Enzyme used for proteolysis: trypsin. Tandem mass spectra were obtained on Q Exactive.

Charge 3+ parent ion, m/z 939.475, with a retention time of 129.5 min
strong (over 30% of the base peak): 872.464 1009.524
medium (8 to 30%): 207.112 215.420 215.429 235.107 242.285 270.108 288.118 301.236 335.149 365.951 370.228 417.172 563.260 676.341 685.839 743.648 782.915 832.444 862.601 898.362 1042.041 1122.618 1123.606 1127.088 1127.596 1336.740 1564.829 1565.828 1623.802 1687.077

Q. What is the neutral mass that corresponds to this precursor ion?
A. The m/z less the proton mass (1.00728), all multiplied by 3, is 2815.403 Da.

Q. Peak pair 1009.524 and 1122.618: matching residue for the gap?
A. The separation is 113.094, consistent with leucine or isoleucine (L/I) at residue mass 113.084.

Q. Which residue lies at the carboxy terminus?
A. Arginine, symbol R.

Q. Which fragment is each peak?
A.
y2 +C[+57.0215]R 335.149
y4 +VE 563.260
y5 +I 676.341
y7 +PV 872.464
y8 +H 1009.524
y9 +L 1122.618
y11 +TL 1336.740
y13 +NN 1564.829
y13^2+ 782.915
y14^2+ +V 832.444
y18^2+ 1042.041
y20^2+ +GI 1127.088
b3 +EAS 288.118
b3-18 270.108
internal SF-28 207.112
internal SF 235.107
y20^2+ isotope 1127.596
y13 isotope 1565.828

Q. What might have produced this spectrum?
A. EASFEGISGFQVNNTLLHPVIVEC[+57.0215]R - very high, 99%

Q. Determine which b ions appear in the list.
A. b3.

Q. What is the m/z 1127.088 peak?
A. m/z: 1127.088 | Ion: y20^2+ | Description: the last 20 residues (GISGFQVNNTLLHPVIVECR), charge 2+

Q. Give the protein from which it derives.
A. Xaa-Pro dipeptidase (PEPD, A0A671XC45), residues 160 to 184.